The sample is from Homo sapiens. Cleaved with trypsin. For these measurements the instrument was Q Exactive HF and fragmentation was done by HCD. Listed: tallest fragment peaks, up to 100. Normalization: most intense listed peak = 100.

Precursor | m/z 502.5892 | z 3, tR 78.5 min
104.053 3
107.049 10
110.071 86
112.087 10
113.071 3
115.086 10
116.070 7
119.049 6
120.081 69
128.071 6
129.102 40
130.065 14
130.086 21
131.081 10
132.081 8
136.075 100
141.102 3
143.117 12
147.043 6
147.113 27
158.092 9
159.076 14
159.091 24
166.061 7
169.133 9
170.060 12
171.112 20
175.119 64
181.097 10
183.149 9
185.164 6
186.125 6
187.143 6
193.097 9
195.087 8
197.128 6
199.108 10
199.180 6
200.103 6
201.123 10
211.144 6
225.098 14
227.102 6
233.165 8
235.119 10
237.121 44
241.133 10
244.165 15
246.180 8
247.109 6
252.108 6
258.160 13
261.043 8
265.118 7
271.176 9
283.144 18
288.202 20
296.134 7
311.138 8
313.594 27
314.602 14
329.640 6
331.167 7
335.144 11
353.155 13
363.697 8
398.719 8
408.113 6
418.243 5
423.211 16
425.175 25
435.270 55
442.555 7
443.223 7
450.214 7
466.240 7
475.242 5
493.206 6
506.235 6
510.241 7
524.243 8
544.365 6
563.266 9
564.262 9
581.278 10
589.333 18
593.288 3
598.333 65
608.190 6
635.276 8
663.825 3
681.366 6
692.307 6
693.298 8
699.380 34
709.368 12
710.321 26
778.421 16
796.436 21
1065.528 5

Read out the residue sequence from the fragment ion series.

Charge 3+ and m/z 502.5892 put the neutral mass of the precursor at 1504.746 Da.

Starting from water plus a proton (19.018), the y series reads from the C-terminus:
y1 175.119: +156.101 = R
y2 288.202: +113.083 = L/I
y3 435.270: +147.068 = F
y4 598.333: +163.063 = Y
y5 699.380: +101.047 = T
y6 796.436: +97.056 = P
Gap from the last y ion to MH+: 709.32 = a gap of unknown composition

b ladder, read from the N-terminal end, beginning with a proton (1.007):
b(n) 423.211: +422.204 = a gap of unknown composition
b(n) 510.241: +87.030 = S
b(n) 581.278: +71.037 = A
b(n) 710.321: +129.043 = E

Combined: [gap 422.204]SAEPTYFLR. These steps give only the mass of each gap. Each L may be isoleucine.

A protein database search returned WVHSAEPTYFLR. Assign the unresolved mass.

422.204 = WVH (calculated 422.207)
The peptide's calculated mass is 1504.746 Da.

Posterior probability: 99%
Annotated peaks:
110.071	H immonium
112.087	R-NH3 immonium
120.081	F immonium
131.081	int(SA-CO)
136.075	Y immonium
158.092	y1-NH3
159.076	int(SA)
159.091	W immonium
171.112	int(PT-CO)
175.119	y1
181.097	int(PT-H2O)
199.108	int(PT)
225.098	int(HS)
227.102	int(EP)
237.121	int(TY-CO)
247.109	int(TY-H2O)
258.160	a2
265.118	int(TY)
271.176	y2-NH3
283.144	int(YF-CO)
288.202	y2
296.134	int(HSA)
311.138	int(YF)
398.719	y6^2
418.243	y3-NH3
423.211	b3
425.175	int(HSAE)
435.270	y3
510.241	b4
563.266	b5-H2O
581.278	b5
598.333	y4
681.366	y5-H2O
692.307	b6-H2O
699.380	y5
710.321	b6
778.421	y6-H2O
796.436	y6
1065.528	y9-H2O